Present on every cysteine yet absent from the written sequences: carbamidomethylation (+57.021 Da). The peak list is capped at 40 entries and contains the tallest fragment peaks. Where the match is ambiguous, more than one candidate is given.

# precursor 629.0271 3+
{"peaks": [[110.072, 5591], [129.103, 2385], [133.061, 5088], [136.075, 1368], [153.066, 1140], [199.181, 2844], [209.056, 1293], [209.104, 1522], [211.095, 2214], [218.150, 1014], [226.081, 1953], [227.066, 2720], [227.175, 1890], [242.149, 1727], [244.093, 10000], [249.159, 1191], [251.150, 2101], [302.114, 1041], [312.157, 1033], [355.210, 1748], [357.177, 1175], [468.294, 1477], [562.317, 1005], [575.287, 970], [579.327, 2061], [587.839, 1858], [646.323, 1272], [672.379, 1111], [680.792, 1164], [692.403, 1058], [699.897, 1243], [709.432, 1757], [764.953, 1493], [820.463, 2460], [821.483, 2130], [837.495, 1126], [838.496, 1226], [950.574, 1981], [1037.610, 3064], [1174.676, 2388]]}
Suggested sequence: DQLLQLHSIQLQLHAK (prob. 99%)
PTMs: none
Precursor mass error: +0.7 ppm
Share of listed intensity explained: 72%
Backbone bonds with an ion: 10 of 15
Source protein: Golgi-associated PDZ and coiled-coil motif-containing protein (GOPC, Q9HD26)
Protein positions: 121-136
Species: Homo sapiens
Measured neutral mass: 1884.059 Da
Order not fixed by the main ion series: D1-Q2, L4-L6, L11-Q12, A15-K16
Peak identities: y2 (218.150), y3 (355.210), y4 (468.294), y6 (709.432), y7 (837.495), y8 (950.574), y9 (1037.610), y10 (1174.676), y10^2 (587.839), y13^2 (764.953), b2 (244.093), b3 (357.177), y1-H2O (129.103), y5-NH3 (579.327), y6-NH3 (692.403), y7-NH3 (820.463), y12-NH3^2 (699.897), b2-H2O (226.081), b2-NH3 (227.066), int(LL-CO) (199.181), int(HA) (209.104), int(LL) (227.175), int(QL) (242.149), int(LH) (251.150), imm. H (110.072)

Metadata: The sample was obtained from Homo sapiens. MS2 fragmentation method: HCD.